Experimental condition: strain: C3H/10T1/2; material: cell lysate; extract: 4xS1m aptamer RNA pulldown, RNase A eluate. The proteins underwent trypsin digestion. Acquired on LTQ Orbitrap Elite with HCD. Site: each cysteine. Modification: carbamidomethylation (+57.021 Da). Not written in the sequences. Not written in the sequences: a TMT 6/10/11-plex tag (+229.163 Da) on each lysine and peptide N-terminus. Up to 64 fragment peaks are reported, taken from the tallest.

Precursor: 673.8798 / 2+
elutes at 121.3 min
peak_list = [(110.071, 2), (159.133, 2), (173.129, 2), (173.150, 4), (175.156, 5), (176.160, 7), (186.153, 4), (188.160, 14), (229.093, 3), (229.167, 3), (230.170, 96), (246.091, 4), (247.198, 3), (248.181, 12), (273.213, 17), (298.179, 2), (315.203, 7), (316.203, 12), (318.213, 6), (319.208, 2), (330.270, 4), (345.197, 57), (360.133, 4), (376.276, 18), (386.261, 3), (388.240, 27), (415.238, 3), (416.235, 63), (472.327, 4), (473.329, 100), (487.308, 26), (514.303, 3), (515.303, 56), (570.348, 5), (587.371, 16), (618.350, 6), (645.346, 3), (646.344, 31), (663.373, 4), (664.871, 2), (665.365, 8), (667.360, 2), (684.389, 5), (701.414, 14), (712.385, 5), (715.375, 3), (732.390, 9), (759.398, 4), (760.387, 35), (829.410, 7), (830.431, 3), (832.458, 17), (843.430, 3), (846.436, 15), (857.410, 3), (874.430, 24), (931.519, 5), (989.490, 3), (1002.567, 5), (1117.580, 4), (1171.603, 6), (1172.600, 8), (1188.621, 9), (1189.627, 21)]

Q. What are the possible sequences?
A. DAVMNNPK [very high, 99%]

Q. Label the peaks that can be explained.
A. 229.09: int NN; 230.17: intact tag; 246.09: int MN; 345.20: b1; 360.13: int MNN; 376.28: y1; 388.24: a2; 416.24: b2; 473.33: y2; 487.31: a3; 515.30: b3; 570.35: y3-NH3; 587.37: y3; 618.35: a4; 646.34: b4; 664.87: prec-H2O^2+; 665.37: prec-NH3^2+; 684.39: y4-NH3; 701.41: y4; 732.39: a5; 760.39: b5; 832.46: y5; 846.44: a6; 857.41: b6-NH3; 874.43: b6; 931.52: y6; 1002.57: y7